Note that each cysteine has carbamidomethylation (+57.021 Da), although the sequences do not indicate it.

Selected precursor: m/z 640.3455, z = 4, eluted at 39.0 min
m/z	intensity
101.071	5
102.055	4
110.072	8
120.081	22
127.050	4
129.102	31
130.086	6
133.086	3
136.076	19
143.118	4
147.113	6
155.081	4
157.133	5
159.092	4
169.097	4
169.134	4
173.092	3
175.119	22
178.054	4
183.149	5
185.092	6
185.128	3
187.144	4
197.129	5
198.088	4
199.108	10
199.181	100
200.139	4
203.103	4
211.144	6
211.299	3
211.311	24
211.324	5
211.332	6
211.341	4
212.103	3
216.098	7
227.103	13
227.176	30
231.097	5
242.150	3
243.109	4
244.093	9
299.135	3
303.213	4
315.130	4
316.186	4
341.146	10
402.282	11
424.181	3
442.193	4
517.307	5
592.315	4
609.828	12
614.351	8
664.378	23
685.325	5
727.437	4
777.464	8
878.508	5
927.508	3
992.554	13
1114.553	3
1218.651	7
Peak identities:
y1 175.119
y2 303.213
y3 402.282
y4 517.307
y5 664.378
y6 777.464
y7 878.508
y8 992.554
y10 1218.651
y10++ 609.828
b2 227.176
a2 199.181
TT-H2O internal 185.092
TN-H2O internal 198.088
PE-CO internal 199.108
AK internal 200.139
TT internal 203.103
NP internal 212.103
TN internal 216.098
PE internal 227.103
QL internal 242.150
NQ internal 243.109
EN internal 244.093
GDAA internal 315.130
LTT internal 316.186
NPE internal 341.146
TNPE internal 442.193
immonium Q 101.071
immonium E 102.055
immonium F 120.081
Putative peptide: LIGDAAKNQLTTNPENTIFDVKR (good)
Modified residues: none; Calculated monoisotopic mass: 2557.3500 Da; Mass error: +1.1 ppm; Intensity explained: 63%

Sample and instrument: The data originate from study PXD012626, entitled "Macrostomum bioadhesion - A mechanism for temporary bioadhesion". The origin of the sample is Macrostomum lignano. Experimental condition: strain: DV1. The protein sample was treated with trypsin for digestion. Spectra were acquired by HCD fragmentation; the instrument was Q Exactive.